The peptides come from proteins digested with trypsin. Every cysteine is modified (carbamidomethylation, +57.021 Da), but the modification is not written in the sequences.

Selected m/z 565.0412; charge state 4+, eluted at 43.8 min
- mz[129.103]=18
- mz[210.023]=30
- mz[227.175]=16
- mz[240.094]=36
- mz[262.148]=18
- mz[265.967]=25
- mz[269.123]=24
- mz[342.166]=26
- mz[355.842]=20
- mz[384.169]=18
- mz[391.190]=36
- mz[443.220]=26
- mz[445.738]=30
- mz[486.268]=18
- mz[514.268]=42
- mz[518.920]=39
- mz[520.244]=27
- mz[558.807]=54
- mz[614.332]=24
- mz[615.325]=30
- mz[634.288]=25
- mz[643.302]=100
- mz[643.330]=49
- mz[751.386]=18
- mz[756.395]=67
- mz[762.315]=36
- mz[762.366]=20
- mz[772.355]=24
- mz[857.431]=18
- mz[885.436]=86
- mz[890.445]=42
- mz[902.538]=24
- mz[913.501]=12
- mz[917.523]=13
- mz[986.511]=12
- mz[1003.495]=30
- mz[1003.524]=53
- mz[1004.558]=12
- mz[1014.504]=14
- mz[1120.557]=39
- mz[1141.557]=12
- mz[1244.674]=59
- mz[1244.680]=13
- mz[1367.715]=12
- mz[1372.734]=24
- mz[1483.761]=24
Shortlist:
* ERDLEIEQQLLKQNEESR, very strong
Modifications: none; Elemental formula: C93H157N29O36; Precursor error: +0.5 ppm; Bonds covered: 13 of 17
Marked peaks: 227.18 int LL, 262.15 y2, 269.12 b2-NH3, 391.19 y3, 443.22 b7 2+, 486.27 a4, 514.27 b4, 520.24 y4, 558.81 y9 2+, 614.33 y10-NH3 2+, 634.29 y5, 643.30 b5, 751.39 y12 2+, 756.40 b6, 885.44 b7, 890.45 y7, 986.51 y16 2+, 1003.52 y8, 1141.56 b9, 1244.67 y10, 1367.72 b11, 1372.73 y11, 1483.76 y12-H2O